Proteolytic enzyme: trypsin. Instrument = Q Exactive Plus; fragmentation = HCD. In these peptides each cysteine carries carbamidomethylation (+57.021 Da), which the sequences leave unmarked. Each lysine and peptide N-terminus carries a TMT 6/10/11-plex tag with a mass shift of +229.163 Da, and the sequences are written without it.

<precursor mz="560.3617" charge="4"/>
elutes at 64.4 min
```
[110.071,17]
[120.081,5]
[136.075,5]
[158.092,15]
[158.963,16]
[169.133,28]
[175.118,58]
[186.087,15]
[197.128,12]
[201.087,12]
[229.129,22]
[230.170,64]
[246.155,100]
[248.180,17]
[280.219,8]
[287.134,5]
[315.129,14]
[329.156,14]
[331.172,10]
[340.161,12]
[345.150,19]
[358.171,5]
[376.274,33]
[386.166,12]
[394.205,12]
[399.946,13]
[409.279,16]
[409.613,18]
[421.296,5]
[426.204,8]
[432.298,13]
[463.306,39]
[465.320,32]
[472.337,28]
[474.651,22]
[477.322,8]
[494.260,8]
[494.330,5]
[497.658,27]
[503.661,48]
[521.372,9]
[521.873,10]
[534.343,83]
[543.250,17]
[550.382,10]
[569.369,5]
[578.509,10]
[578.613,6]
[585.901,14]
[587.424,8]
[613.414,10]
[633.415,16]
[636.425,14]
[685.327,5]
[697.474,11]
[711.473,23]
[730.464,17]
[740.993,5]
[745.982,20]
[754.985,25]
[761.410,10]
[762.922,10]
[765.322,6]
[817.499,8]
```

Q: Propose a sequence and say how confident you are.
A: KPKPSPVSPVASK [0.99]

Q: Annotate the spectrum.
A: 230.170 = tag ion | 376.274 = y1+ | 409.279 = b5+++ | 409.613 = b5+++ M+1 | 463.306 = y2+ | 474.651 = b7+++ | 503.661 = b8+++ | 521.372 = b3++ | 521.873 = b3++ M+1 | 534.343 = y3+ | 587.424 = b1+ | 613.414 = b5++ | 633.415 = y4+ | 711.473 = b7++ | 730.464 = y5+ | 745.982 = b8-H2O++ | 754.985 = b8++ | 817.499 = y6+

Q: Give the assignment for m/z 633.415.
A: m/z 633.415, ion y4+, the last 4 residues (VASK), charge 1+.